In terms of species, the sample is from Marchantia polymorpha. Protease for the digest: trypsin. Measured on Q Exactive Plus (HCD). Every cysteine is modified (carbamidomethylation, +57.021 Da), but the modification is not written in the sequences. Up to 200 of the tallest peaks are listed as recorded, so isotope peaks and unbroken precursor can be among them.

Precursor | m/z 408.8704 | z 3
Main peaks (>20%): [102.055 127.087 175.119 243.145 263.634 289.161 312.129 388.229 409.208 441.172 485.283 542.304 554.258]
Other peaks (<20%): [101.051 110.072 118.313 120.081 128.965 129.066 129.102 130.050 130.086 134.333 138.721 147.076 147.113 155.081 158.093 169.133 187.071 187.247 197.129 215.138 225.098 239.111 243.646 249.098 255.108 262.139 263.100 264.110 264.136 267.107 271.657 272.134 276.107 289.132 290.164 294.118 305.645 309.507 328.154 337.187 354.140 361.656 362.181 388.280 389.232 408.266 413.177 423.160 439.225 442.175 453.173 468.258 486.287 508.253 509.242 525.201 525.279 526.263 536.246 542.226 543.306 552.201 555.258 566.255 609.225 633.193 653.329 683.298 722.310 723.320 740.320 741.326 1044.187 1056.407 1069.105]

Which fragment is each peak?
175.119 y1 +R
289.161 y2 +N
388.229 y3 +V
485.283 y4 +P
243.145 y4++
542.304 y5 +G
271.657 y5++
312.129 b3 +SSH
441.172 b4 +E
554.258 b5 +L
683.298 b6 +E
740.320 b7 +G
158.093 y1-NH3
272.134 y2-NH3
468.258 y4-NH3
525.279 y5-NH3
653.329 y6-H2O
294.118 b3-H2O
423.160 b4-H2O
536.246 b5-H2O
722.310 b7-H2O
361.656 b7-H2O++
147.076 a2
413.177 a4
526.263 a5
127.087 internal GP-CO
155.081 internal GP
169.133 internal PV-CO
187.071 internal EG
197.129 internal PV
225.098 internal SH
239.111 internal HE-CO
249.098 internal HE-H2O
267.107 internal HE
354.140 internal SHE
102.055 imm. E
110.072 imm. H
243.646 y4++ iso1
290.164 y2 iso1
389.232 y3 iso1
442.175 b4 iso1
486.287 y4 iso1
543.306 y5 iso1
555.258 b5 iso1
723.320 b7-H2O iso1
741.326 b7 iso1

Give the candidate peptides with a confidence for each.
SSHELEGPVNR (confident, 99%)

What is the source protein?
Peptidase C14 caspase domain-containing protein (AXG93_237s1000, A0A176VKF0), residues 276 to 286.

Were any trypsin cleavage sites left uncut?
Missed sites: 0.

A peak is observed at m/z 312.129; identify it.
The signal at m/z 312.129 is annotated b3: the first 3 residues (SSH), charge 1+.